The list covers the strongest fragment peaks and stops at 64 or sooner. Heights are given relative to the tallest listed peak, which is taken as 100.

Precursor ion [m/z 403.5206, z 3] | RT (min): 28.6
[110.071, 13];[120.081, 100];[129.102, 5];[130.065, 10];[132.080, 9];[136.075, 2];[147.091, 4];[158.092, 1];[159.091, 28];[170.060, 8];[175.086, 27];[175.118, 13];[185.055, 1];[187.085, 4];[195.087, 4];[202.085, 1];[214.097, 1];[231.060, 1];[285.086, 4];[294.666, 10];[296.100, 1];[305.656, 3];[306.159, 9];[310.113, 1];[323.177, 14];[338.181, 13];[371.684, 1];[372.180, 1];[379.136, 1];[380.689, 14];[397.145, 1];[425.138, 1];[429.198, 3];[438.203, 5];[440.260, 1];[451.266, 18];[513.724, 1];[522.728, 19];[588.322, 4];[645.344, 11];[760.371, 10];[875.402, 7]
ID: FWDN(deam)GHLYR
Confidence in the match: 0.99
Chemical formula: C57H73N15O15
Calculated mass: 1207.5411 Da
Explained intensity: 78%
Observed mass: 1207.540 Da
Peak assignments: H immonium = 110.071, F immonium = 120.081, Y immonium = 136.075, y1-17 = 158.092, W immonium = 159.091, y1 = 175.118, int(GH) = 195.087, int(DN(deam)) = 231.060, y4^2 = 294.666, a2 = 306.159, int(N(deam)GH) = 310.113, y5^2 = 323.177, y2 = 338.181, y6-17^2 = 372.180, y6^2 = 380.689, int(DN(deam)GH) = 425.138, y7-18^2 = 429.198, y7^2 = 438.203, y3 = 451.266, y8-17^2 = 522.728, y4 = 588.322, y5 = 645.344, y6 = 760.371, y7 = 875.402

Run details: Material from Homo sapiens was analysed. Experimental condition: material: urine; clinical group: healthy; extract: protein fraction (ultrafiltration retentate, digested); fraction: fraction 7-9; method: LC-MS/MS, Q Exactive. Fragmentation | HCD.